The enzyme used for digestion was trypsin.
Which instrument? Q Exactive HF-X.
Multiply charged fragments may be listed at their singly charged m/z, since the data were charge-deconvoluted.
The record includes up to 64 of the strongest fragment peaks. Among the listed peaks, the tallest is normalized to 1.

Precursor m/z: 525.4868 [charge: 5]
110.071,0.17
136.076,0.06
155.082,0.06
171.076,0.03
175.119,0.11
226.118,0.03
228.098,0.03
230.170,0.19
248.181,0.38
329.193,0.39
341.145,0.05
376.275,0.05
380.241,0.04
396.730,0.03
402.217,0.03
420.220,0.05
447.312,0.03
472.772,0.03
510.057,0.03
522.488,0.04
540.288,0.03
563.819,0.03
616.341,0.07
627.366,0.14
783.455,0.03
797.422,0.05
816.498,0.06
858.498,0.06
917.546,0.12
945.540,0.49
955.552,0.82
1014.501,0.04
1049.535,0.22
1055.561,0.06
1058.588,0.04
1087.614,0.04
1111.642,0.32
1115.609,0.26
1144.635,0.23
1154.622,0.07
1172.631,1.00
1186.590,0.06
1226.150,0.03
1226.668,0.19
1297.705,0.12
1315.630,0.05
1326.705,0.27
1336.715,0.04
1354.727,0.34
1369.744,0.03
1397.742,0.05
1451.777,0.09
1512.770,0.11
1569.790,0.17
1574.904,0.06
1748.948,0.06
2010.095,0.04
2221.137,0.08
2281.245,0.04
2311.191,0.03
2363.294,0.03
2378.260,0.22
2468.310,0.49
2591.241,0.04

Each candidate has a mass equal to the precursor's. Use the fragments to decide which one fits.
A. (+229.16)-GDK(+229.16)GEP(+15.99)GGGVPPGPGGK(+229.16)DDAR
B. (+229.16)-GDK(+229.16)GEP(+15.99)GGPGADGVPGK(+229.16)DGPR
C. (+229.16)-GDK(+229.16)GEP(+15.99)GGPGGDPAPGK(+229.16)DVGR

Option B: (+229.16)-GDK(+229.16)GEP(+15.99)GGPGADGVPGK(+229.16)DGPR. Match counts for b and y ions: 10 for A, 20 for B and 12 for C.

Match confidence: 0.90
Interpreted peaks:
b8	1172.63
y7	955.55
b5	945.54
y3	329.19
y12	1354.73
y9	1111.64
b10	1326.71
b7	1115.61
a8	1144.64
intact tag	230.17
y10	1226.67
b13	1569.79
internal-PGK(+229.16)D	627.37
y11	1297.71
a5	917.55
y1	175.12
b12	1512.77
y13	1451.78
b8-H2O	1154.62
internal-GP	155.08
y6	858.50
b4	816.50
internal-PGAD	341.15
b11	1397.74
b6	1058.59
a7	1087.61
y12-H2O	1336.72
b3 2+	380.24
internal-PGA	226.12
internal-P(+15.99)G	171.08
b2	402.22
internal-P(+15.99)GG	228.10
a11	1369.74